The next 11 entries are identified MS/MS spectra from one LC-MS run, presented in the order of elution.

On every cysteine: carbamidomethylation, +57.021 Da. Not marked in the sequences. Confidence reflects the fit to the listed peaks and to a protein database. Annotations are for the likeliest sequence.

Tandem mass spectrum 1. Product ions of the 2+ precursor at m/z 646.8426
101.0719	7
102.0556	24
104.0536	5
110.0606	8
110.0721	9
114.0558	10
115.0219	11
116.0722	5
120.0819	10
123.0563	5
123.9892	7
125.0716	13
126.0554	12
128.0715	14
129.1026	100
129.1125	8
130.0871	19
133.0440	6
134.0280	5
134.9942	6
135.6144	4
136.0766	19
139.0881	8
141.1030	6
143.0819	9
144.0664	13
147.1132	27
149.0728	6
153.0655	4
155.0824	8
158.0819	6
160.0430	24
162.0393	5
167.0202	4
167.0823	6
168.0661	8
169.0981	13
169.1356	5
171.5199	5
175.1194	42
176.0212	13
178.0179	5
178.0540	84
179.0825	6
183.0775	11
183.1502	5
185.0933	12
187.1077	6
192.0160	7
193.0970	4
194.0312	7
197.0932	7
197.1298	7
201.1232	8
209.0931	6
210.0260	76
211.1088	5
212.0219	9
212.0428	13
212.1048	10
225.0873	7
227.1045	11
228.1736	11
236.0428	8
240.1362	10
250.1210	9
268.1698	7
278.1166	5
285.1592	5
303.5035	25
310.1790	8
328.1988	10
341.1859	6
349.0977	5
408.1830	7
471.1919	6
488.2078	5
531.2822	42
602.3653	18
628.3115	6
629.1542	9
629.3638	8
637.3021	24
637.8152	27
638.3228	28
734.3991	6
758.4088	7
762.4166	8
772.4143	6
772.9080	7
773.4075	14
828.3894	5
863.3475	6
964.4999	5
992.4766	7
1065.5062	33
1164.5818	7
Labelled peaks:
147.11  y1 +K
531.28  y5
773.41  y7 +EI
1065.51  y9 +YE
1164.58  y10 +V
228.17  b2 +KV
762.42  b6
129.10  y1-H2O
130.09  y1-NH3
638.32  precursor-NH3²⁺
102.06  imm E
136.08  imm Y
Candidate: KVYEEIPGTEK
Estimated confidence: 98%
Calculated mass: 1291.6660 Da; Cleavages seen: 5 of 10; Protein match: Glutamate synthase subunit beta (KB449_12025, A0ABT6THD1)

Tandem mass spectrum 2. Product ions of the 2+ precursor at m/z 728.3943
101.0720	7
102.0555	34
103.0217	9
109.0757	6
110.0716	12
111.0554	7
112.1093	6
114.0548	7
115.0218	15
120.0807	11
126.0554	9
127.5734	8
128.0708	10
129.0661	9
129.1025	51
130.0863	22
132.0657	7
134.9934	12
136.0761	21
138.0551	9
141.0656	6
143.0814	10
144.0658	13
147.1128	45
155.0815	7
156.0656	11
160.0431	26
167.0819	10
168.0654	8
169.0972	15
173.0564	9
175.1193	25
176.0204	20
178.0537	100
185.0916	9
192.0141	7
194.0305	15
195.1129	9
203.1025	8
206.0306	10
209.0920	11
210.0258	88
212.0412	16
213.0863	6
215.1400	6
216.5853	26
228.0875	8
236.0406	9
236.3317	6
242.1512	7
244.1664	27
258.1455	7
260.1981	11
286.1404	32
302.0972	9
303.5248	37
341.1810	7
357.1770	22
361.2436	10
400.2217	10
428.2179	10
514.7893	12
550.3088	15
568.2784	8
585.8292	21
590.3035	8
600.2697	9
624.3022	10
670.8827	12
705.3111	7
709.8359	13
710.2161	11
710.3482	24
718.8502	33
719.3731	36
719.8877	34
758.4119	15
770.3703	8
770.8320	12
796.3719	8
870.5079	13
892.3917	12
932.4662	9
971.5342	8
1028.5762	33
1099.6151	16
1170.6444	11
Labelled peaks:
147.11  y1 +K
260.20  y2 +I
361.24  y3 +T
870.51  y8
1028.58  y10 +GT
514.79  y10²⁺
1099.62  y11 +A
550.31  y11²⁺
1170.64  y12 +A
585.83  y12²⁺
670.88  y14²⁺ +GL
173.06  b2 +DG
286.14  b3 +L
357.18  b4 +A
428.22  b5 +A
129.10  y1-H2O
130.09  y1-NH3
568.28  b7-H2O
258.15  a3
400.22  a5
719.89  precursor-NH3²⁺
242.15  GLA internal
110.07  imm H
Candidate: DGLAAGTHTATVTIK
Estimated confidence: 99%
Calculated mass: 1454.7729 Da; Cleavages seen: 9 of 14; Protein match: S-layer homology domain-containing protein (KB449_33190, A0ABT6TSL8)

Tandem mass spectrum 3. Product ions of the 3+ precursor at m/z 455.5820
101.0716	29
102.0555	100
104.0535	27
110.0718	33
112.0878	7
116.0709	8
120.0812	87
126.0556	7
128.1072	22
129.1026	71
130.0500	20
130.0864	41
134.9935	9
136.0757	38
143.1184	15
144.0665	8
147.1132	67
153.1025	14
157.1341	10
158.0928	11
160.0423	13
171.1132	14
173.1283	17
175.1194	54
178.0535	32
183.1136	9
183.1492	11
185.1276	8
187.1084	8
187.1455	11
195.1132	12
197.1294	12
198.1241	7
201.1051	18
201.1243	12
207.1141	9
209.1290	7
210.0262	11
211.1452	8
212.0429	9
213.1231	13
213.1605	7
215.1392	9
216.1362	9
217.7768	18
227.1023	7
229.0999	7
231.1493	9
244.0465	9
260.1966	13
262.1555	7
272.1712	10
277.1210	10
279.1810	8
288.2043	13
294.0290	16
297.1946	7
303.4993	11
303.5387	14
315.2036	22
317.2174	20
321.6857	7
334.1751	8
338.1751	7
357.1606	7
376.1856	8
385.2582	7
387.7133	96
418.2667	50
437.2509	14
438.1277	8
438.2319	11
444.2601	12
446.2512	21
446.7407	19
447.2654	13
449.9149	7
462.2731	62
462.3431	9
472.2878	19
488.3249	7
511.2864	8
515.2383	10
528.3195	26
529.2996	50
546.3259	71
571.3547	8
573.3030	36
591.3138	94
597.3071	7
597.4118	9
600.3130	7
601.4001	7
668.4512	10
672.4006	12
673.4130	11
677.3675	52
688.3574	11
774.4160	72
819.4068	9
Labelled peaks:
147.11  y1 +K
260.20  y2 +I
317.22  y3 +G
418.27  y4 +T
546.33  y5 +Q
677.37  y6 +M
774.42  y7 +P
387.71  y7²⁺
216.14  b2 +KS
315.20  b3 +V
462.27  b4 +F
591.31  b5 +E
819.41  b7 +PM
129.10  y1-H2O
130.09  y1-NH3
201.12  y4-NH3²⁺
528.32  y5-H2O
529.30  y5-NH3
198.12  b2-H2O
297.19  b3-H2O
444.26  b4-H2O
573.30  b5-H2O
143.12  GI-CO internal
171.11  GI internal
187.11  SV internal
201.11  PM-CO internal
227.10  EP internal
229.10  PM internal
277.12  FE internal
334.18  SVF internal
357.16  PMQ internal
376.19  VFE internal
101.07  imm Q
102.06  imm E
104.05  imm M
120.08  imm F
Candidate: KSVFEPMQTGIK
Estimated confidence: 99%
Calculated mass: 1363.7170 Da; Cleavages seen: 10 of 11; Protein match: ATP synthase subunit alpha (atpA, A0ABT6TVB1)

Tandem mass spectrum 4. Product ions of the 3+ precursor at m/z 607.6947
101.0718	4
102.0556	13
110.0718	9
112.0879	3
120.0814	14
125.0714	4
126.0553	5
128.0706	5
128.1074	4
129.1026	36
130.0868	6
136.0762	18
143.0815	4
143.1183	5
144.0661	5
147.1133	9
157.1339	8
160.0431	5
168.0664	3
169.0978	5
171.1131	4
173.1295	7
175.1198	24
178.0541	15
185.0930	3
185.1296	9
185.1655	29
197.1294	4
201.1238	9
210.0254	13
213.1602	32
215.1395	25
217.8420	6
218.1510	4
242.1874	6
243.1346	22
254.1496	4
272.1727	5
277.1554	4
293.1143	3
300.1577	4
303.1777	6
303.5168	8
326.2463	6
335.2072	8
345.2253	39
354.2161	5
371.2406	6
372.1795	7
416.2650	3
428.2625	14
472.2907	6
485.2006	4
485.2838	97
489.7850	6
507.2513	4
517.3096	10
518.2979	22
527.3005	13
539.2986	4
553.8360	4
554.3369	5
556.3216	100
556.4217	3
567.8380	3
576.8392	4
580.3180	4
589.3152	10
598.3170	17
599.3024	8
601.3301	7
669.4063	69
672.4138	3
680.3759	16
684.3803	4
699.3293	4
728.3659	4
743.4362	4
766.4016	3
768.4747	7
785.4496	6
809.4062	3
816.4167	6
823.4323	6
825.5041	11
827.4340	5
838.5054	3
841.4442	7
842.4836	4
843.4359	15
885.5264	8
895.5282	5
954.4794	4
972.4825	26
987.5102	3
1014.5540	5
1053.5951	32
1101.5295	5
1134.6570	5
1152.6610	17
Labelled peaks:
175.12  y1 +R
371.24  y3 +PV
428.26  y4 +G
485.28  y5 +G
556.32  y6 +A
669.41  y7 +I
335.21  y7²⁺
768.47  y8 +V
825.50  y9 +G
213.16  b2 +VL
326.25  b3 +L
838.51  b8
895.53  b9 +G
1053.60  b11 +TG
527.30  b11²⁺
1152.66  b12 +V
576.84  b12²⁺
354.22  y3-NH3
539.30  y6-NH3
489.79  b10-H2O²⁺
518.30  b11-H2O²⁺
1134.66  b12-H2O
185.17  a2
157.13  IA-CO internal
169.10  PA internal
185.13  IA internal
197.13  PV internal
242.19  LK internal
254.15  GPV internal
102.06  imm E
112.09  imm R-NH3
Candidate: VLLKPASEGTGVIAGGPVR
Estimated confidence: 99%
Calculated mass: 1820.0520 Da; Cleavages seen: 12 of 18

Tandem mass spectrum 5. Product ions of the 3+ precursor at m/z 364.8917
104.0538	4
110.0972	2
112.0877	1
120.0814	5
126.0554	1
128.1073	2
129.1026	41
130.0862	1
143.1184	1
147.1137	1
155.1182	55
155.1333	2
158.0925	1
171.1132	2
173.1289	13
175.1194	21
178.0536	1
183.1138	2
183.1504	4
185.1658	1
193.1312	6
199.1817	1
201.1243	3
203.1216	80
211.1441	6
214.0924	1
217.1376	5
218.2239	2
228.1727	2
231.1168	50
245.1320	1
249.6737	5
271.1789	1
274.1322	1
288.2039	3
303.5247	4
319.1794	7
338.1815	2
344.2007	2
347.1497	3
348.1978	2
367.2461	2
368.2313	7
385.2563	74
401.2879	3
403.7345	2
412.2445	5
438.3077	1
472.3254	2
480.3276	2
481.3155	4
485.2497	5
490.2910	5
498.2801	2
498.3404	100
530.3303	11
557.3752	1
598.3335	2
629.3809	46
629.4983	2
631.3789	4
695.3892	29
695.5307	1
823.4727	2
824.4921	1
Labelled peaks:
175.12  y1 +R
338.18  y2 +Y
485.25  y3 +F
598.33  y4 +L
695.39  y5 +P
348.20  y5²⁺
823.47  y6 +K
412.24  y6²⁺
490.29  y8²⁺ +GV
171.11  b2 +LG
158.09  y1-NH3
403.73  y6-NH3²⁺
143.12  a2
112.09  imm R-NH3
120.08  imm F
Candidate: LGVKPLFYR
Estimated confidence: 90%
Calculated mass: 1091.6492 Da; Cleavages seen: 8 of 8

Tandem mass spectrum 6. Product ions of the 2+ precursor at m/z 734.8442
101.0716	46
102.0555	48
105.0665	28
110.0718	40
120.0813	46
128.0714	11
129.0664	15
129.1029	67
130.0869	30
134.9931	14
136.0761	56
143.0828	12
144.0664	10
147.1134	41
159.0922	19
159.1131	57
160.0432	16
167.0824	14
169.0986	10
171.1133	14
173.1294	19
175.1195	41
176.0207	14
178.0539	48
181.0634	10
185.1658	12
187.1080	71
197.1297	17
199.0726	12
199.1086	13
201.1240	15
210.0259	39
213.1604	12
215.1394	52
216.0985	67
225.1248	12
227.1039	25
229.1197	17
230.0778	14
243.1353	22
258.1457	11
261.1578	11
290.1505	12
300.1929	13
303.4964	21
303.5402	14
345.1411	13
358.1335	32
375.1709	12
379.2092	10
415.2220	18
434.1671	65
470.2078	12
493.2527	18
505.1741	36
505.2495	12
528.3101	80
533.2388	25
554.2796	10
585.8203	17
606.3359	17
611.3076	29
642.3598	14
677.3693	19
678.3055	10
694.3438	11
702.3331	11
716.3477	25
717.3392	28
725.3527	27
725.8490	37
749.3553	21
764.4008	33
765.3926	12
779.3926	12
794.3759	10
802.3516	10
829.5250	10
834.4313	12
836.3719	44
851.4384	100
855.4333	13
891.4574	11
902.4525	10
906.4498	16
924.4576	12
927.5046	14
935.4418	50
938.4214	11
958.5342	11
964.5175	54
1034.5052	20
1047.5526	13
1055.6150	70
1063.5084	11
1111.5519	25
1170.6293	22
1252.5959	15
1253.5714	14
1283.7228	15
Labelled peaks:
175.12  y1 +R
379.21  y3 +GF
493.25  y4 +N
606.34  y5 +L
677.37  y6 +A
764.40  y7 +S
851.44  y8 +S
964.52  y9 +I
1111.55  y10 +M(ox)
230.08  b2 +ND
358.13  b3 +Q
505.17  b4 +M(ox)
1047.55  y10-CH4SO
611.31  y11-H2O²⁺
725.85  precursor-H2O²⁺
101.07  imm Q
120.08  imm F
Candidate: NDQM(ox)ISSALNGFR
Estimated confidence: 90%
Calculated mass: 1467.6776 Da; Cleavages seen: 10 of 12; Protein match: Flagellar hook-associated protein 2 (fliD, A0ABT6TU16)

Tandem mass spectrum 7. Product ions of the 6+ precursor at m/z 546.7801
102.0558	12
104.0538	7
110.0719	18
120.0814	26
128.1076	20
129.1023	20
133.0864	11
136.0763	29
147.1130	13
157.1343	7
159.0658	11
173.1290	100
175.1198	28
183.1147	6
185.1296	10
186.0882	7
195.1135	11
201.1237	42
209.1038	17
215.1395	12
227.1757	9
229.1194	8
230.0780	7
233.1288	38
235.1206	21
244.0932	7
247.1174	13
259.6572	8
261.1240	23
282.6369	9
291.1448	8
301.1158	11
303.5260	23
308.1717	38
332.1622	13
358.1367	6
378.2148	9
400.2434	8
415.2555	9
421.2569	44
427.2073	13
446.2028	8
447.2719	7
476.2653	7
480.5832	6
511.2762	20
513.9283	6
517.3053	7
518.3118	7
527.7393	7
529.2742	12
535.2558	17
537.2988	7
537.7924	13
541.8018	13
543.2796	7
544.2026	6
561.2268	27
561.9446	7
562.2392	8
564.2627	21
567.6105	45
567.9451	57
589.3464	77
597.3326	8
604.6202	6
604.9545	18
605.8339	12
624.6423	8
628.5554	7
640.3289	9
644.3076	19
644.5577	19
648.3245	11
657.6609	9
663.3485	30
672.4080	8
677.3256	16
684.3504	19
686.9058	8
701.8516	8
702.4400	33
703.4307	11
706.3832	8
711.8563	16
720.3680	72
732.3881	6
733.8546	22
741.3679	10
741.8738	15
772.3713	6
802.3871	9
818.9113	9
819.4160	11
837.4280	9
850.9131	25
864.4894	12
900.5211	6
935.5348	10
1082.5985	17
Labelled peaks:
175.12  y1 +R
427.21  y3 +HD
564.26  y4 +H
282.64  y4²⁺
209.10  b2 +AH
308.17  b3 +V
421.26  b4 +L
518.31  b5 +P
259.66  b5²⁺
589.35  b6 +A
702.44  b7 +L
400.24  b8²⁺ +P
301.12  NDA internal
447.27  HVLP internal
102.06  imm E
104.05  imm M
110.07  imm H
136.08  imm Y
Candidate: AHVLPALPYSNDALEPHIDALTMEIHHDR
Estimated confidence: 90%
Calculated mass: 3274.6193 Da; Cleavages seen: 10 of 28; Protein match: Superoxide dismutase (KB449_25330, A0ABT6TNJ4)

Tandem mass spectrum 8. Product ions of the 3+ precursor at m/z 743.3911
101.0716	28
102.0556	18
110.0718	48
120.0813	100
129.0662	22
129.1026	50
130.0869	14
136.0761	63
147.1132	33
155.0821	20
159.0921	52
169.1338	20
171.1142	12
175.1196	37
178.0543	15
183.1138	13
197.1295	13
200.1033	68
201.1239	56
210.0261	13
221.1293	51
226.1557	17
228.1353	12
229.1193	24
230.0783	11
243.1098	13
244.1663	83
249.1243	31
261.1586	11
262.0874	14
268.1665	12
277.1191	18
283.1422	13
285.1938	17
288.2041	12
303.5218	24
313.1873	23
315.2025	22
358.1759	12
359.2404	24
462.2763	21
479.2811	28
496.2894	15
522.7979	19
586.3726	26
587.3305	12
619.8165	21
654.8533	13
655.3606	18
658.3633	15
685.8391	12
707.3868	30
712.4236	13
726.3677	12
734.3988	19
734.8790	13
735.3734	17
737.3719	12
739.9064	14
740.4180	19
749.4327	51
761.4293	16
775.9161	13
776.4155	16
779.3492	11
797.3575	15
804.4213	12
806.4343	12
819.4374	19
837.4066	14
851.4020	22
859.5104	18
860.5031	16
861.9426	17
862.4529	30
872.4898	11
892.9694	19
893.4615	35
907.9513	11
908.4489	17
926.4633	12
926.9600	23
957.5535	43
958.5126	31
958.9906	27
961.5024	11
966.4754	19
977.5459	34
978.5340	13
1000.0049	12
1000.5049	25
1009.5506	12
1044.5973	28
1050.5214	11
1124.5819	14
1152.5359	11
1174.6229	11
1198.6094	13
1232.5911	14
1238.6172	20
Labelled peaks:
147.11  y1 +K
244.17  y2 +P
315.20  y3 +A
859.51  y8
707.39  y13²⁺
775.92  y14²⁺ +H
819.44  y15²⁺ +S
892.97  y16²⁺ +F
129.07  b2 +GA
200.10  b3 +A
313.19  b4 +L
1232.59  b12
851.40  b16²⁺
907.95  b17²⁺ +I
129.10  y1-H2O
130.09  y1-NH3
226.16  y2-H2O
101.07  a2
285.19  a4
268.17  VAP internal
110.07  imm H
120.08  imm F
776.42  y14²⁺ isotope
908.45  b17²⁺ isotope
Candidate: GAALMFSHGFNVHFGQIVAPK
Estimated confidence: 99%
Calculated mass: 2227.1361 Da; Cleavages seen: 14 of 20; Protein match: Ketol-acid reductoisomerase (NADP(+)) (ilvC, A0ABT6TK08)

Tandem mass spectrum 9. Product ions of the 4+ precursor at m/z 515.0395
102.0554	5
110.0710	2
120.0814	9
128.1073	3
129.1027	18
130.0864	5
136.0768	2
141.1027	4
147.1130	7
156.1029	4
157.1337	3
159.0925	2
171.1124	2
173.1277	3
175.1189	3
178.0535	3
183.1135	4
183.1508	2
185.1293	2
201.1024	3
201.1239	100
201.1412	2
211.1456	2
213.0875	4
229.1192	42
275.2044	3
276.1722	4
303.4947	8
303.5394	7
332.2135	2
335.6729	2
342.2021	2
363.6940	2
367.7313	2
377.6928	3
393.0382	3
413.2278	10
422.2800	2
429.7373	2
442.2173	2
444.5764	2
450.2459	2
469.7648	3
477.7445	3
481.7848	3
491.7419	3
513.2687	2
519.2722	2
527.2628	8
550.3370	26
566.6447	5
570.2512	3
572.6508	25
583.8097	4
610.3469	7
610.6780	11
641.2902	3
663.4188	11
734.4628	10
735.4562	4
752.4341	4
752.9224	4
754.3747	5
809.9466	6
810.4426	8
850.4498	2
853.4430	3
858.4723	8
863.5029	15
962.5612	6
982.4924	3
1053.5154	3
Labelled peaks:
147.11  y1 +K
275.20  y2 +K
422.28  y3 +F
550.34  y5 +GA
663.42  y6 +I
332.21  y6²⁺
734.46  y7 +A
367.73  y7²⁺
863.50  y8 +E
962.56  y9 +V
481.78  y9²⁺
752.43  y14²⁺
809.95  y15²⁺ +D
858.47  y16²⁺ +P
572.65  y16³⁺
429.74  y16⁴⁺
610.35  y17³⁺ +L
229.12  b2 +DI
342.20  b3 +L
982.49  b9
491.74  b9²⁺
129.10  y1-H2O
130.09  y1-NH3
201.12  a2
157.13  AL-CO internal
171.11  IG internal
183.15  LP-CO internal
185.13  AL internal
211.15  LP internal
213.09  PD internal
276.17  FK internal
570.25  PDNDK internal
641.29  PDNDKA internal
102.06  imm E
120.08  imm F
610.68  y17³⁺ isotope
810.44  y15²⁺ isotope
Candidate: DILPDNDKALVEAIGAFKK
Estimated confidence: 99%
Calculated mass: 2056.1205 Da; Cleavages seen: 13 of 18; Protein match: ATP synthase subunit alpha (atpA, A0ABT6TVB1)

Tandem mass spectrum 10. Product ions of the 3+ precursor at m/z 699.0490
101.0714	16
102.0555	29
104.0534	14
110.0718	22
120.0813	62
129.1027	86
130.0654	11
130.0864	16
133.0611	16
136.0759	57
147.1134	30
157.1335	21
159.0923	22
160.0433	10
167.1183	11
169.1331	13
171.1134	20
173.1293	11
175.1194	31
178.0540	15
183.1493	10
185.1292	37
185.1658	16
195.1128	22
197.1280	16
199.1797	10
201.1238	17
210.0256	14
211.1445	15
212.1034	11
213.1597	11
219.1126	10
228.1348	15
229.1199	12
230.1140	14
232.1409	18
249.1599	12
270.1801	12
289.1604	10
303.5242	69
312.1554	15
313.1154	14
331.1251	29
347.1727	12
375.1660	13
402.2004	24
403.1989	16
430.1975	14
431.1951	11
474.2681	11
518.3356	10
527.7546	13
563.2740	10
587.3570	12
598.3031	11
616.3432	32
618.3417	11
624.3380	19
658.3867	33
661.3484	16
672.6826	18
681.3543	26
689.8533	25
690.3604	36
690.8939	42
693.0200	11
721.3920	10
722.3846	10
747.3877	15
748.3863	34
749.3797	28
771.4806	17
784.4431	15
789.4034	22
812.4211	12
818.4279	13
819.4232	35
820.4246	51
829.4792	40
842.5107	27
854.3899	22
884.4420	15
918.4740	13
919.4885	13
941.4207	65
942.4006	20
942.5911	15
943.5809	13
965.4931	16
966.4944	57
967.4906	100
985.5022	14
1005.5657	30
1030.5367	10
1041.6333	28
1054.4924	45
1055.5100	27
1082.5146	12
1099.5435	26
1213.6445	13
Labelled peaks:
147.11  y1 +K
624.34  y5
854.39  y7 +DD
941.42  y8 +S
1054.49  y9 +I
527.75  y9²⁺
789.40  y14²⁺
518.34  b4
829.48  b7 +PVD
1041.63  b9 +LV
129.10  y1-H2O
130.09  y1-NH3
918.47  y16-H2O²⁺
966.49  b17-NH3²⁺
312.16  PVD internal
120.08  imm F
136.08  imm Y
Candidate: KLYLPVDLVISDDFKSDK
Estimated confidence: 90%
Calculated mass: 2094.1249 Da; Cleavages seen: 7 of 17; Protein match: Phosphoglycerate kinase (pgk, A0ABT6TPL5)

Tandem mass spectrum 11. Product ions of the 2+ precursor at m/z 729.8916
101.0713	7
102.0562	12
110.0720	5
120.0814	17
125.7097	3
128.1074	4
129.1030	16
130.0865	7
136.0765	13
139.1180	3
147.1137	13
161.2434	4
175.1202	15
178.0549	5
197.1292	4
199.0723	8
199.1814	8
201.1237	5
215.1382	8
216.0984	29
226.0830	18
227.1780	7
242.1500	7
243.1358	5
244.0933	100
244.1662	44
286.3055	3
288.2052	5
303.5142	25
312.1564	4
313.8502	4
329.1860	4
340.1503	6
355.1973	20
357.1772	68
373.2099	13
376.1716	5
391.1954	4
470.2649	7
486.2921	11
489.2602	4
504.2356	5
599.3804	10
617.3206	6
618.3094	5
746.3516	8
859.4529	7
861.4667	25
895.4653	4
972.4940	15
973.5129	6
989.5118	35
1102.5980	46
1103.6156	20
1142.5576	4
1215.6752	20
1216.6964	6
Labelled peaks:
147.11  y1 +K
244.17  y2 +P
373.21  y3 +E
486.29  y4 +L
599.38  y5 +L
861.47  y7 +MM
989.51  y8 +Q
1102.60  y9 +L
1215.68  y10 +I
244.09  b2 +NE
357.18  b3 +I
470.26  b4 +L
129.10  y1-H2O
130.09  y1-NH3
355.20  y3-H2O
972.49  y8-NH3
226.08  b2-H2O
340.15  b3-NH3
216.10  a2
329.19  a3
199.18  IL-CO internal
215.14  EI-CO internal
227.18  IL internal
242.15  LQ internal
243.14  EI internal
376.17  MML internal
489.26  MMLL internal
504.24  LQMM internal
101.07  imm Q
102.06  imm E
Candidate: NEILQMMLLEPK
Estimated confidence: 99%
Calculated mass: 1457.7622 Da; Cleavages seen: 9 of 11

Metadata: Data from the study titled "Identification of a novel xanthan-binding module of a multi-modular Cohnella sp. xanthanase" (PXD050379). The specimen is from Cohnella sp. A xanthan-degrading Cohnella sp. isolate from spoiled food thickener was grown on LB, glucose mineral medium or xanthan mineral medium. Culture supernatant secretomes (three biological replicates per medium) were compared by label-free proteomics to find xanthan-induced enzymes, leading to the xanthanase CspXan9 and its novel CBM66 xanthan-binding module. Conditions of this sample: strain: 56 VKM B-36720; genome: JAZDQE000000000; material: culture supernatant (secretome); extract: in-gel tryptic digest. Digestion enzyme: trypsin. Acquisition details: instrument Q Exactive HF, fragmentation HCD.